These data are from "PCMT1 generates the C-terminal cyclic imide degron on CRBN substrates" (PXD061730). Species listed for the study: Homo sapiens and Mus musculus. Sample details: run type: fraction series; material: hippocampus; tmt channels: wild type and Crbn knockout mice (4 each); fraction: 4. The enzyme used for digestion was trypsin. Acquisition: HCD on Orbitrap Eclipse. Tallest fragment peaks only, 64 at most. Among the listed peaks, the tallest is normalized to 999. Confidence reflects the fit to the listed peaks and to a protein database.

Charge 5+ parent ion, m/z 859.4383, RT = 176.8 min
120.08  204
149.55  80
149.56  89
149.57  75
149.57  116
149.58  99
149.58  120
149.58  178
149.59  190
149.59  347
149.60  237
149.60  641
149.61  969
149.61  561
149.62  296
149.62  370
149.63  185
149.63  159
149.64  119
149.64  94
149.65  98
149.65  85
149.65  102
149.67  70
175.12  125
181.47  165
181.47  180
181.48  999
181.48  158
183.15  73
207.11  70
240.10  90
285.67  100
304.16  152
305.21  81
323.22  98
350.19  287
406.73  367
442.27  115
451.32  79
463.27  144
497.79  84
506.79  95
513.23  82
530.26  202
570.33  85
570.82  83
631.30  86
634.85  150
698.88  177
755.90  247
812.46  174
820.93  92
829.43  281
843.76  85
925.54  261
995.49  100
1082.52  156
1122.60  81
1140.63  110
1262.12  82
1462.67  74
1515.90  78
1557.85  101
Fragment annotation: imm F = 120.08 | y(1) = 175.12 | b(2)++ = 285.67 | y(2) = 304.16 | tag ion = 305.21 | b(3)++ = 350.19 | b(4)++ = 406.73 | b(1) = 442.27 | b(5)++ = 463.27 | b(6)-H2O++ = 497.79 | b(6)++ = 506.79 | y(4)-NH3 = 513.23 | y(4) = 530.26 | b(2) = 570.33 | b(7)++ = 570.82 | y(5) = 631.30 | b(8)++ = 634.85 | b(9)++ = 698.88 | b(10)++ = 755.90 | b(4) = 812.46 | b(11)-NH3++ = 820.93 | b(11)++ = 829.43 | b(5) = 925.54 | y(8) = 995.49 | y(9) = 1082.52 | b(7) = 1140.63 | y(22)++ = 1262.12 | y(12) = 1462.67
Interpretation: (+304.21)-HQELLSQQQNFIVATQSVQSFLDQHSHNLTPEER (99%)
Molecular formula: C180[13C]7H291N53[15N]2O61
Monoisotopic mass: 4292.1535 Da
Error: +0.4 ppm
Share of listed intensity explained: 36%
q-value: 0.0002
Order not fixed by the main ion series: V13-L22, D23-H25, H27-L29, P31-E32